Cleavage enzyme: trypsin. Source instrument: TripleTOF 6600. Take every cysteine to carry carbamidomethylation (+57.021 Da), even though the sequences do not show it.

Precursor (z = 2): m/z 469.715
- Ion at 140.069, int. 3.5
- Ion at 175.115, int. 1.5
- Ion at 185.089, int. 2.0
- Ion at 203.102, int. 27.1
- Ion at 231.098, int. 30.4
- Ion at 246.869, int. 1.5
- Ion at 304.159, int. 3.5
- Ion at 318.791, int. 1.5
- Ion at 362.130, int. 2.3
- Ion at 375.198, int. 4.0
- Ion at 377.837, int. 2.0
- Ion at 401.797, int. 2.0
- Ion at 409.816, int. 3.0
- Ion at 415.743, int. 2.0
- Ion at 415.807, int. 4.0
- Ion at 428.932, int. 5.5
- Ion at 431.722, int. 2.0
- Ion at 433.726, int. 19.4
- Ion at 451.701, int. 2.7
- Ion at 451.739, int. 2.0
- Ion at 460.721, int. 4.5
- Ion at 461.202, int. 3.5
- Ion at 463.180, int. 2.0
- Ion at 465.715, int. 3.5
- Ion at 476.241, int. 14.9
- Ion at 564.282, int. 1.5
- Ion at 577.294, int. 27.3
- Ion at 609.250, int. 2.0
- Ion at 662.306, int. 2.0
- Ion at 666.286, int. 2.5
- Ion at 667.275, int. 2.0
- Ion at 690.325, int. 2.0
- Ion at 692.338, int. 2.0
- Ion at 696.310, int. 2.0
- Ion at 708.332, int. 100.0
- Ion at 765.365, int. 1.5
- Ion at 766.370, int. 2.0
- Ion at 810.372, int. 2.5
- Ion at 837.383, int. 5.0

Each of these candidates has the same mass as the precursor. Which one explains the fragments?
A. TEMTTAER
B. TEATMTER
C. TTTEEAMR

Choose A, TEMTTAER. Matched b and y fragment ions: 8 for A, 4 for B and 2 for C.

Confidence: 0.99
Peak identities: {"a2+": 203.102, "b2+": 231.098, "y2+": 304.159, "y3+": 375.198, "precursor-NH3++": 461.202, "b4+": 463.180, "y4+": 476.241, "y5+": 577.294, "y6-H2O+": 690.325, "y6+": 708.332, "y7+": 837.383}